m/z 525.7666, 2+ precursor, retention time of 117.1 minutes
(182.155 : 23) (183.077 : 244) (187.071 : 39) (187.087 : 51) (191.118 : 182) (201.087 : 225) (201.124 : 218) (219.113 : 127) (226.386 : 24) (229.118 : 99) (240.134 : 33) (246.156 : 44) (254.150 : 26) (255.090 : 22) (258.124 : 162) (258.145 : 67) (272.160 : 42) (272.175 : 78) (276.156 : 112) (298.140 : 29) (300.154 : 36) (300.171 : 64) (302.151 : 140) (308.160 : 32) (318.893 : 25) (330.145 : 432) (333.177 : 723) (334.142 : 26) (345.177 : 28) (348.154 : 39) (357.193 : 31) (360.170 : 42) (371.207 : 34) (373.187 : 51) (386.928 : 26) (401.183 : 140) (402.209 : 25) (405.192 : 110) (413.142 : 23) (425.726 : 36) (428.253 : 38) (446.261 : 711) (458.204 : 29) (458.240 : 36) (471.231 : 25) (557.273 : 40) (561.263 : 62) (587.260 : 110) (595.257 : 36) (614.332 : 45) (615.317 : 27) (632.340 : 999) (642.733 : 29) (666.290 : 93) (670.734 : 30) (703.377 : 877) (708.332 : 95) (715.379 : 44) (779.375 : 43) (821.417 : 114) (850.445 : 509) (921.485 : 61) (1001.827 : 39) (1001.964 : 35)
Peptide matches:
1. EAFAWLGEK, almost certain
Theoretical neutral mass: 1049.5182 Da
Precursor mass error: +0.4 ppm
Species: Chlorobaculum tepidum
Assignments: 183.077 (b2-H2O), 187.071 (internal-GE), 191.118 (internal-AF-CO), 201.087 (b2), 219.113 (internal-AF), 258.124 (internal-AW), 258.145 (y2-H2O), 272.175 (internal-WL-CO), 276.156 (y2), 300.154 (internal-LGE), 300.171 (internal-WL), 308.160 (y5-NH3++), 330.145 (b3-H2O), 333.177 (y3), 348.154 (b3), 357.193 (internal-WLG), 371.207 (internal-AWL), 401.183 (b4-H2O), 405.192 (internal-FAW), 425.726 (y7++), 428.253 (y4-H2O), 446.261 (y4), 587.260 (b5-H2O), 614.332 (y5-H2O), 615.317 (y5-NH3), 632.340 (y5), 703.377 (y6), 850.445 (y7), 921.485 (y8)

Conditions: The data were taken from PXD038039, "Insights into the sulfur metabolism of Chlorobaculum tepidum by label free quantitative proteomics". Species of origin: Chlorobaculum tepidum TLS. The sample: material: whole cell lysate; time: 20 hours post incubation. Cleaved with trypsin. Which fragmentation method? HCD.